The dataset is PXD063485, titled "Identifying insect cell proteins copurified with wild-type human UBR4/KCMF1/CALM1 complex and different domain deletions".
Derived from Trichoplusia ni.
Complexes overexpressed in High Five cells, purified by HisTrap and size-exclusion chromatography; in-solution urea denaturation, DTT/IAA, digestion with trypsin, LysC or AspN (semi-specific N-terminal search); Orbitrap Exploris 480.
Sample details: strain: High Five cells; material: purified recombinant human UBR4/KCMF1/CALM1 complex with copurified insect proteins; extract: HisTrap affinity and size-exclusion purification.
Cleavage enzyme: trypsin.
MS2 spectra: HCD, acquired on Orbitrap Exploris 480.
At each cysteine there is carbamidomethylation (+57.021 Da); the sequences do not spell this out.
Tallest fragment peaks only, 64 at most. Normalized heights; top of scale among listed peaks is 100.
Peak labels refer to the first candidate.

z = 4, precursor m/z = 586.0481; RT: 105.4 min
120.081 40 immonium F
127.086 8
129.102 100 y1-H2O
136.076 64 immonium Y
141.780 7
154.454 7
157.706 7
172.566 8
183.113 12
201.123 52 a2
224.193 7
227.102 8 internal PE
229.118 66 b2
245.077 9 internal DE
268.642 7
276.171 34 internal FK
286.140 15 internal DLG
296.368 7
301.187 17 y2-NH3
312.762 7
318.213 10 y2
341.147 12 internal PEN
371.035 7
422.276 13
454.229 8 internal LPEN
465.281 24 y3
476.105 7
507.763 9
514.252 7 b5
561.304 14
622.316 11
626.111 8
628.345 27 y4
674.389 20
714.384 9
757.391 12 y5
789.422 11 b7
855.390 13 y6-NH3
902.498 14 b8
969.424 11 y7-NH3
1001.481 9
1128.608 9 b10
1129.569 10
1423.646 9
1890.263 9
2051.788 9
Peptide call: IDLGDFKLPENLNDEYFK(carb)K, highly likely
Mass error: -0.2 ppm; Backbone bonds with an ion: 9 of 18; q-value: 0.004; Source protein: Large ribosomal subunit protein eL6 (LOC113503104, A0A7E5WJ27); Residues: 178-196; Taxon: Trichoplusia ni; Observed mass: 2340.163 Da; Order not fixed by the main ion series: I1-D2, L3-D5, F6-K7, P9-E10, N11-D14, K18-K19